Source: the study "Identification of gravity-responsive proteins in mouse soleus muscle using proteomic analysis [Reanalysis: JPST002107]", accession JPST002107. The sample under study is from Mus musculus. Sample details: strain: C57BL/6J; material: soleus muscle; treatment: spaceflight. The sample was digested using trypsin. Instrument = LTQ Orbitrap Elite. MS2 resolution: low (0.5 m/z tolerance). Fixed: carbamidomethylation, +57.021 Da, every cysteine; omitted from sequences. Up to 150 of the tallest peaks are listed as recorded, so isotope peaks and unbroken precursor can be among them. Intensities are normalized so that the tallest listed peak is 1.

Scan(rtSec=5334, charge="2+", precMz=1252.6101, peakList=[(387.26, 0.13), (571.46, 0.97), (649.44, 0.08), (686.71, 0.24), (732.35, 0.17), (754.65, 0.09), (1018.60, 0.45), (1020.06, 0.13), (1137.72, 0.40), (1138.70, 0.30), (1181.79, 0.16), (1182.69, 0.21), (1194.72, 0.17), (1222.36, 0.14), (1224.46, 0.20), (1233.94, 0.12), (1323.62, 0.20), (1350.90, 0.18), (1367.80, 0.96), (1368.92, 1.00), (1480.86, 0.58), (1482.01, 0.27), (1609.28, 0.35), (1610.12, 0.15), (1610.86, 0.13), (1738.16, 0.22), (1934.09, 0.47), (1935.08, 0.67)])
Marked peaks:
m/z 387.26: y(3)
m/z 571.46: y(5)
m/z 686.71: y(6)
m/z 1018.60: y(9)
m/z 1181.79: y(10)
m/z 1367.80: y(12)
m/z 1480.86: y(13)
m/z 1609.28: y(14)
m/z 1738.16: y(15)
m/z 1137.72: b(9)
m/z 1194.72: b(10)
m/z 1323.62: b(11)
m/z 1934.09: b(16)
m/z 1350.90: y(12)-NH3
m/z 732.35: y(13)-H2O^2+
m/z 1138.70: b(9) M+1
m/z 1368.92: y(12) M+1
m/z 1482.01: y(13) M+1
m/z 1610.12: y(14) M+1
m/z 1935.08: b(16) M+1
Candidate peptides:
1) TNCDLYEKLGEYGFQN[Deamidated]AILVR - good
Calculated mass: 2503.2053 Da
Mass error: +0.1 ppm
Intensity explained: 88%
Bonds covered: 10 of 20
Measured neutral mass: 2503.206 Da
Order taken from the database: T1-Y6, G13-Q15, A17-I18, L19-R21